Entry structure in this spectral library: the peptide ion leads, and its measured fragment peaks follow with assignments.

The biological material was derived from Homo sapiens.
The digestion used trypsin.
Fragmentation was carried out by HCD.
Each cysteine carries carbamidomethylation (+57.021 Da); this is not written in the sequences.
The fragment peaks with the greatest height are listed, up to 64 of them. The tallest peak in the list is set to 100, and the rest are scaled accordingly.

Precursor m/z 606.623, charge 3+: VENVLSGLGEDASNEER
129.103 10
130.066 8
137.117 12
138.055 11
141.066 9 internal-AS-H2O
143.119 19 internal-GL-CO
147.113 17
158.094 11 y1-NH3
159.077 24 internal-AS
169.098 11
169.133 7
171.112 8 internal-GL
173.093 8
174.022 9
175.120 16 y1
181.098 7
185.129 13
186.124 15
187.072 47 internal-GE
191.049 9
195.114 15
197.130 16
201.124 55 a2
225.045 13
226.083 9 internal-EN-H2O
226.166 9
227.066 10 internal-ED-H2O
229.119 23 b2
239.095 24
244.092 17 internal-EN
245.077 15 internal-ED
258.145 19 internal-LSG
259.112 66
277.433 9
301.179 9
302.098 11 internal-GED
304.163 48 y2
315.166 11 a3
316.115 16 internal-EDA
343.162 86 b3
348.173 9
352.691 14
356.126 17
357.355 9
379.506 9
411.226 10
414.235 17 a4
435.179 12
442.233 22 b4
547.250 22 y4
556.979 11
568.273 19
634.279 100 y5
637.839 12
651.376 10
677.374 12
705.316 83 y6
820.349 81 y7
858.402 14
873.447 62
972.518 42
988.412 17 y9-H2O
989.373 14
1006.411 38 y9
Reliability: 99%

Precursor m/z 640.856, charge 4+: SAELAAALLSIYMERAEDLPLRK
101.072 13
102.056 31 Imm-E
102.068 18
120.082 79
124.081 12
129.103 35 y1-H2O
130.087 16 y1-NH3
131.082 85 a2
133.087 55
136.077 22 Imm-Y
143.082 15
147.114 32 y1
157.134 28
159.077 85 b2
169.098 14
173.130 18
177.114 15
183.151 14
185.130 29
187.145 36
197.130 21
199.181 17
201.124 22
211.145 13
212.104 15
214.120 31 internal-AAA
215.140 40
221.129 34
243.135 22
249.125 21
256.167 26 internal-LAA
262.141 16
288.121 43 b3
296.161 14
299.209 14
310.178 12
325.188 12
327.205 17 internal-LAAA
388.181 13
497.274 12
498.342 17
508.206 12
513.354 15 y4
546.332 15
614.314 15 b7
626.438 56 y5
650.317 21
664.299 14
679.377 22 y11^2+
696.855 17
697.362 18
721.321 58
760.903 64 y12^2+
775.351 59
796.914 21
817.446 30 y13^2+
834.405 14
853.455 12
860.960 100 y14^2+
917.502 53 y15^2+
922.417 33
962.468 14
974.050 16 y16^2+
1095.483 17
Reliability: 99%

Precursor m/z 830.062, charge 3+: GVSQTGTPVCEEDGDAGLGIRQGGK
105.066 6
108.133 2
129.102 38 a2
136.075 11
147.113 3 y1
157.097 27 b2
169.133 4
187.108 3 y2-NH3
192.277 3
199.071 4
216.097 32 internal-SQ
244.129 3 b3
261.154 4 y3
288.355 3
315.164 4 internal-VSQ
317.144 11 internal-SQT
354.176 5 b4-H2O
357.154 4 internal-PVC
372.191 4 b4
388.187 3
473.232 5 b5
545.312 3 y5
613.293 5 b7-H2O
620.290 6
700.335 4
701.628 3
715.415 12 y7
730.261 5
743.011 5
743.675 4
747.095 3
751.681 3
766.686 13
767.354 4
772.354 11
782.310 4
813.420 11
821.374 4
824.387 6 p-NH3^3+
899.870 4
920.433 4 y18-H2O^2+
920.918 5 y18-NH3^2+
924.397 5
929.440 100 y18^2+
930.908 15
956.557 21 y10
978.944 4
979.959 16 y19^2+
989.379 4
999.466 10 y20-H2O^2+
1008.474 60 y20^2+
1009.463 17
1037.441 4
1049.982 12 y21-H2O^2+
1051.441 16
1058.999 57 y21^2+
1060.480 4
1128.602 13 y12
1157.530 4 y23-H2O^2+
1166.531 13 y23^2+
1167.503 3
Reliability: 99%

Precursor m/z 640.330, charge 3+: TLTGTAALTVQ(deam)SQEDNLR
136.075 60
137.116 13
137.956 5
141.066 6
141.102 7
143.117 5
147.112 10
150.994 5
151.438 5
152.033 6
169.060 17
173.128 100
175.119 35 y1
181.295 5
185.092 6
185.127 14
185.164 14
186.086 11
187.144 72 a2
197.128 14 b2-H2O
199.179 6
201.123 39
207.112 12
212.104 6
213.160 9
215.138 28 b2
216.098 14
226.117 8
227.175 8
233.092 6
240.096 8
241.080 8
243.134 10
250.118 29
259.092 9
262.144 7
288.198 7 y2
332.194 12
354.166 13
364.714 7
384.443 7
402.246 11 y3
468.935 7
513.305 14
517.272 14 y4
540.340 12
612.365 11
646.322 13 y5
692.134 10
824.385 8
861.404 41 y7
872.497 17
935.536 11
969.542 12
990.449 35 y8
1089.511 17 y9
1221.661 10
1281.627 10
1311.113 9
1367.708 10
1821.043 10
1950.900 11
Reliability: 99%